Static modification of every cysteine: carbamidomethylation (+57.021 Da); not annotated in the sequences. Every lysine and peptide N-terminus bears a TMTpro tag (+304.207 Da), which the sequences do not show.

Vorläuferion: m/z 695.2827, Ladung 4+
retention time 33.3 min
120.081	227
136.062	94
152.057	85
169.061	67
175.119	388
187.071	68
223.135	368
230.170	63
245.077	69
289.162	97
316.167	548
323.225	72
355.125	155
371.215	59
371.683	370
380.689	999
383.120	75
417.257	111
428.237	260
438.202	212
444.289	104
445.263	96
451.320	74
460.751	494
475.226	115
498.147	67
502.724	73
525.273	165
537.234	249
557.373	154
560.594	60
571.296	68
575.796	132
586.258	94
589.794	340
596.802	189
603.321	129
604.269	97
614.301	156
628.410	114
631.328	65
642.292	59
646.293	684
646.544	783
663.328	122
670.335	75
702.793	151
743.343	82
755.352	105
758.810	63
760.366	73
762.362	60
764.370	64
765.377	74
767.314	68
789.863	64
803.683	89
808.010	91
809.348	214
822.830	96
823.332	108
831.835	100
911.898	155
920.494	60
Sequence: RIACDEEFS[+79.9663]DS[+79.9663]EDEGEGGRR (0.99)
Formula: C98[13C]7H167N31[15N]2O49P2S
Bond coverage: 11 of 19
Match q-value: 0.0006
Protein match: Histone deacetylase 2 (Hdac2, P70288)
Residues: 414-433
Taxon: Mus musculus
Order not shown by the fragments: R1-A3, C4-D5, S9-S11, G15-E16, G17-R19
Interpreted peaks:
380.689	y7++
316.167	y6++
460.751	b5++
175.119	y1
371.683	y7-H2O++
223.135	y4++
589.794	b7++
428.237	y4-NH3
537.234	y10-H3PO4++
120.081	Imm-F
438.202	y8++
525.273	b6++
614.301	y6-NH3
557.373	b2-NH3
663.328	b8++
628.410	b3-NH3
755.352	b10-H3PO4++
445.263	y4
743.343	y7-NH3
502.724	y9++
760.366	y7
323.225	b3++
245.077	internal DE
187.071	internal EG
169.061	internal EG-H2O
631.328	y6
920.494	b5
371.215	y3-NH3

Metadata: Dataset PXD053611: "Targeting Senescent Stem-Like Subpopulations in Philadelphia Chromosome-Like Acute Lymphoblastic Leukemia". Organism of origin: Mus musculus. Recorded for this sample: run type: fraction series; material: leukemia cells from xenograft; health: CRLF2-rearranged Ph-like B-cell acute lymphoblastic leukemia; treatment: ruxolitinib in vivo; extract: TiO2 phosphopeptide enrichment; mixed channels: ruxolitinib 0, 3, 7, 28, 56 days in two xenograft models; fraction: 6. The sample was digested using trypsin. Acquired on Q Exactive HF with HCD.